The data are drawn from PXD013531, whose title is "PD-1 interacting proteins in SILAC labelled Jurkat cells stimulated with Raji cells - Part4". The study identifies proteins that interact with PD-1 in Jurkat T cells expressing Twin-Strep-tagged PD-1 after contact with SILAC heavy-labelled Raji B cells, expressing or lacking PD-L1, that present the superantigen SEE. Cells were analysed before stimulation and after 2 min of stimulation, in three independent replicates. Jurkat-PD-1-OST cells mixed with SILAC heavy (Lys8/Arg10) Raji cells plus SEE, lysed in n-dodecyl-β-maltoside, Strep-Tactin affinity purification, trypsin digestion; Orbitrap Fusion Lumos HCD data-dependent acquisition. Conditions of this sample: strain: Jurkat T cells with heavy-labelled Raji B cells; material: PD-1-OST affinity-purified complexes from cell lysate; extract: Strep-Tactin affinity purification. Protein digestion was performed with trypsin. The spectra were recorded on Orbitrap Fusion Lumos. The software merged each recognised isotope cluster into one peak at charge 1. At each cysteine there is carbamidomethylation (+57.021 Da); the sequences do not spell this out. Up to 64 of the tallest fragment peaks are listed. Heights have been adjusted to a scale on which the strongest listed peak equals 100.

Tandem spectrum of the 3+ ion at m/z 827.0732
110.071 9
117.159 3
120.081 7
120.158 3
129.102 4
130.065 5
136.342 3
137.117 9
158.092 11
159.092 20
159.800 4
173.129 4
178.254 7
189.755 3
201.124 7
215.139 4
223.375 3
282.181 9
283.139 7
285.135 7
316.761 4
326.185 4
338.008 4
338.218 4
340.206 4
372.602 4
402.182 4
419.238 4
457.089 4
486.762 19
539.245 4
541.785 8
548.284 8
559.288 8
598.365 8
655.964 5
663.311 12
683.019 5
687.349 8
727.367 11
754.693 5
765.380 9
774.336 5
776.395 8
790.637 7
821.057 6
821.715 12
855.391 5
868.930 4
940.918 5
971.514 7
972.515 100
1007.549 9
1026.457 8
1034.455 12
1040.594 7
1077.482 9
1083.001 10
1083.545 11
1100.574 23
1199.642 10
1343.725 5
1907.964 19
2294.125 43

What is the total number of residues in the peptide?
Peptide length = 21 residues.

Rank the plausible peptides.
NAPGQYIQCFTVQPVLDEHPR(+10), confident

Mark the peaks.
110.071 immonium H; 120.081 immonium F; 158.092 a2; 173.129 TV-CO internal; 201.124 TV internal; 282.181 y2; 283.139 b3; 402.182 IQC internal; 419.238 y3; 486.762 y8(2+); 541.785 y9-H2O(2+); 548.284 y4; 559.288 PGQYI internal; 663.311 y5; 687.349 PGQYIQ internal; 765.380 y19(3+); 776.395 y6; 855.391 b8-NH3; 972.515 y8; 1083.545 y9-NH3; 1100.574 y9; 1199.642 y10; 2294.125 y19